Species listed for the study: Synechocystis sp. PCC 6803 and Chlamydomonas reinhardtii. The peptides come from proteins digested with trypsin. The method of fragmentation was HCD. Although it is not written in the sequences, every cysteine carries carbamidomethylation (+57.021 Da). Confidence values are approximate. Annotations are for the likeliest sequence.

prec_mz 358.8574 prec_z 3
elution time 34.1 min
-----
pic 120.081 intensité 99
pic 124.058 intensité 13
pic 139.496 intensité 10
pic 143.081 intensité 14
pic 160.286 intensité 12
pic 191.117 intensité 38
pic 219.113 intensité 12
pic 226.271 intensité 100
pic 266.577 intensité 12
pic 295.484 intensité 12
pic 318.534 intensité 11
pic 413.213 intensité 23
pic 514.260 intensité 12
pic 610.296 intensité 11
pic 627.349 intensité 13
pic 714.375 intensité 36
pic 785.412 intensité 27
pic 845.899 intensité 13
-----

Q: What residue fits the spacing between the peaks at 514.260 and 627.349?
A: A difference of 113.089 is observed; it matches leucine or isoleucine (L/I), residue mass 113.084.

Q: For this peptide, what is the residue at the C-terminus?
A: Lysine, K.

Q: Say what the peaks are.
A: 120.08: F immonium, 143.08: b2, 191.12: internal-AF-CO, 219.11: internal-AF, 413.21: y3, 514.26: y4, 627.35: y5, 714.38: y6, 785.41: y7

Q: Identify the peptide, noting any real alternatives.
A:
1) AAFASLTHEK (99%)

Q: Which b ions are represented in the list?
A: b2.

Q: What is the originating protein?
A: Coatomer subunit beta (CHLRE_04g217921v5, A0A2K3DTG4, Chlamydomonas reinhardtii), residues 648 to 657.

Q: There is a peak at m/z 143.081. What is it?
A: At m/z 143.081 the ion is b2, which denotes the first 2 residues (AA), charge 1+.